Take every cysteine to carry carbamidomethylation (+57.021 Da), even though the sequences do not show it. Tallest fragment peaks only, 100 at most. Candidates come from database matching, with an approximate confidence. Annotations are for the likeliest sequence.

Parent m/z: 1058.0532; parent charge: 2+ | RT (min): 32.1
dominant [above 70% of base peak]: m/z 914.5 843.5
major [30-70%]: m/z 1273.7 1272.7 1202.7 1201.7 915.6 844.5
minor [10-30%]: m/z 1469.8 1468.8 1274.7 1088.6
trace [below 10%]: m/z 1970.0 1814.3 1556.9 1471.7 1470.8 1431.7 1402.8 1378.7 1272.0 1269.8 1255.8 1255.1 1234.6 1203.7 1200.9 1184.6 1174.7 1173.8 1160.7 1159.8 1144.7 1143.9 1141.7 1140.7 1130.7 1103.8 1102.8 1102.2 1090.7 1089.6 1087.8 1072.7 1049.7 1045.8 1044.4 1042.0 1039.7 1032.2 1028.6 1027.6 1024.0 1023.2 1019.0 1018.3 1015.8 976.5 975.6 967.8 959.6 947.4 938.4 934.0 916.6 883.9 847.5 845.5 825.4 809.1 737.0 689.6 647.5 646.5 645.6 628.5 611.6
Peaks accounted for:
843.5 → y8
914.5 → y9
1272.7 → b12
1201.7 → b11
1273.7 → b12 13C
844.5 → y8 13C
1202.7 → b11 13C
915.6 → y9 13C
1088.6 → b10
1089.6 → b10 13C
1173.8 → a11
1140.7 → y11
975.6 → b9
1027.6 → y10
976.5 → b9 13C
1141.7 → y11 13C
Possible peptides:
* AVAALEEYQLIAPGEEQGVK (90%)
Molecular formula: C94H151N23O32; Calculated mass: 2114.0895 Da; Precursor error: +1.1 ppm; Explained intensity: 73%; Observed mass: 2114.092 Da; Residues the ladder does not order: A1-Q9, P13-K20

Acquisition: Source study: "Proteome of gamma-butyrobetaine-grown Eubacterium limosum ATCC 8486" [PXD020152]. The sample under study is from Eubacterium limosum. enzyme=trypsin. Measured on Orbitrap Fusion. Low-resolution MS/MS; allow 0.5 m/z on fragment masses.